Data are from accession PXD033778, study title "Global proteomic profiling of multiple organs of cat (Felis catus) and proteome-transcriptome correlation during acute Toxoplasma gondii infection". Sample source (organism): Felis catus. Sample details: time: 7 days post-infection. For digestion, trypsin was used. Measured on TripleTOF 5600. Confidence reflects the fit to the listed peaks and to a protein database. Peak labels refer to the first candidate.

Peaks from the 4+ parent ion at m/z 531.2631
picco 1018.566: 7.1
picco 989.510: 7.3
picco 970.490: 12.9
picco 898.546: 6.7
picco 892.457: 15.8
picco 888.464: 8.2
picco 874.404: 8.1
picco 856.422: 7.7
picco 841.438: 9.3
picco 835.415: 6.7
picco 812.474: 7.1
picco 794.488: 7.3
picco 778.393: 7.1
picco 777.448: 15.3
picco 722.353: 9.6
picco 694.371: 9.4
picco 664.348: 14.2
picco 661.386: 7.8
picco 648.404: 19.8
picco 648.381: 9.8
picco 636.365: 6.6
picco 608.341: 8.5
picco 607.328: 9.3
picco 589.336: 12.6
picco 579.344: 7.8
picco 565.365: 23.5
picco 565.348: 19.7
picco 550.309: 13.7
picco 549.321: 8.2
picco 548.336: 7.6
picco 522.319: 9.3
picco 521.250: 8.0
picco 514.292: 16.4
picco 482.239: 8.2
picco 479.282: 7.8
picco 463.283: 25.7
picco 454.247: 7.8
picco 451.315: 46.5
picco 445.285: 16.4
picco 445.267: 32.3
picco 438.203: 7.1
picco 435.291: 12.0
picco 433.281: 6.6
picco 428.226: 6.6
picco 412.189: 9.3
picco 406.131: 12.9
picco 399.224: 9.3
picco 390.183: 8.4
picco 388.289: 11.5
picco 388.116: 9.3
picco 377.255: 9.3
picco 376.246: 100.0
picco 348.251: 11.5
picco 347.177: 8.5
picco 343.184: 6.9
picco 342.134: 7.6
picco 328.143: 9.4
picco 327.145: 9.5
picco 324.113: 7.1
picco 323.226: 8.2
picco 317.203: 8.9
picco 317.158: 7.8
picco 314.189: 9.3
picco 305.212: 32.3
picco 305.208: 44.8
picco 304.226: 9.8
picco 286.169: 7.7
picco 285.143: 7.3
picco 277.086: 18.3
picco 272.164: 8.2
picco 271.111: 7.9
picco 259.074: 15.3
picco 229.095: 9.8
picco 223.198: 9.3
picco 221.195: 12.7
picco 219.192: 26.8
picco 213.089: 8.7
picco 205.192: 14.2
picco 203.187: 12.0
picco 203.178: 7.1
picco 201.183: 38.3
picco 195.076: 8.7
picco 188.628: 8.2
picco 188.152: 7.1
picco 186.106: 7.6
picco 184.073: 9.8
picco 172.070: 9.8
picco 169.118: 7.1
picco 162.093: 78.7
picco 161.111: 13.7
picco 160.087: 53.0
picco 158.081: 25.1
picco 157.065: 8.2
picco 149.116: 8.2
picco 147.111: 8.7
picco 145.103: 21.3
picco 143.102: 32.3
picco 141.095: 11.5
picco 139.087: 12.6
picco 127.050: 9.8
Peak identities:
ion	m/z
internal GGG	172.070
whole tag	305.212
a1	348.251
b1	376.246
a2	435.291
b2-H2O	445.267
y1	451.315
b2	463.283
a3	522.319
y2-NH3	548.336
b3	550.309
y2	565.365
b4-H2O	589.336
b4	607.328
b5	664.348
b7	778.393
b8	835.415
y4	841.438
b9	892.457
y5	970.490
Top candidate: [iTRAQ8plex]-ASSGGGGGGLM[Oxidation]EEM[Oxidation]NK[iTRAQ8plex]
Posterior probability: 99%
Elemental formula: C71[13C]14H144N24[15N]2O32S2 | Calculated monoisotopic mass: 2121.0292 Da | Matched intensity: 29% | Bond coverage: 12 of 15 | From protein: Ena/VASP-like protein (EVL, A0ABI7ZIZ3) | Organism: Felis catus | Measured neutral mass: 2121.023 Da | Residues whose order the peaks leave open: L10-M11, E13-M14